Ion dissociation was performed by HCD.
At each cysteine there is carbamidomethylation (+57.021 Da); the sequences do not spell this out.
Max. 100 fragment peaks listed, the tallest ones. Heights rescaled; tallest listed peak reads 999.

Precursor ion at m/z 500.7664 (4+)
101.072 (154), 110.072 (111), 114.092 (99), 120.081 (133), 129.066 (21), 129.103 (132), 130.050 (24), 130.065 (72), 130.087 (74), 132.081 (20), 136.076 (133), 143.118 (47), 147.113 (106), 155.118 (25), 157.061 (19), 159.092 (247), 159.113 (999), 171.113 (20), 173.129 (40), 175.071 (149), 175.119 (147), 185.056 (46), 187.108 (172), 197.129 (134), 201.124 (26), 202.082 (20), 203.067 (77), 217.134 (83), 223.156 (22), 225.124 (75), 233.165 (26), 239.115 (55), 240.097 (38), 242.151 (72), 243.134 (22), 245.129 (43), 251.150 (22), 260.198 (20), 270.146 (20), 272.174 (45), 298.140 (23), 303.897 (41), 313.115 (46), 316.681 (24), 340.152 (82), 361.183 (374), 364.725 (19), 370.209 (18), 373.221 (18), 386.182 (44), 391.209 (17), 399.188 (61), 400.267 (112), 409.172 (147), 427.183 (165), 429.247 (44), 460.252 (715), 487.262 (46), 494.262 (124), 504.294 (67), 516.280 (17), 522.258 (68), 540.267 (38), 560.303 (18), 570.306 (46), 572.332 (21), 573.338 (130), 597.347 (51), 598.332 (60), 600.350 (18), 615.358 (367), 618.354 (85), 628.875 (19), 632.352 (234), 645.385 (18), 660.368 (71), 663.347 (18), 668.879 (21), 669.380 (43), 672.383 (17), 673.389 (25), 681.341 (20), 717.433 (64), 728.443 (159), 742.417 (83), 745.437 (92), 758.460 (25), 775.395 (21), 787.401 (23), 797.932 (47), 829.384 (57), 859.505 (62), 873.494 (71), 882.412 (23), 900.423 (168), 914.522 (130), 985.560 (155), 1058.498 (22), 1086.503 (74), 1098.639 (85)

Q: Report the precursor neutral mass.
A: From (m/z − 1.00728) × 4 we get 1999.036 Da.

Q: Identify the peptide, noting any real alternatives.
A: SVDSQFTHLAWINTPRK, 99%

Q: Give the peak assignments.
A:
* 101.072 = immonium Q
* 110.072 = immonium H
* 120.081 = immonium F
* 129.103 = y1-18
* 130.087 = y1-17
* 147.113 = y1
* 159.092 = immonium W
* 159.113 = a2
* 187.108 = b2
* 364.725 = y6^2+
* 386.182 = int(FTH)
* 400.267 = y3
* 597.347 = y5-18
* 598.332 = y5-17
* 615.358 = y5
* 618.354 = y10^2+
* 660.368 = y11-17^2+
* 668.879 = y11^2+
* 728.443 = y6
* 742.417 = y12^2+
* 797.932 = y13-17^2+
* 914.522 = y7
* 985.560 = y8
* 1098.639 = y9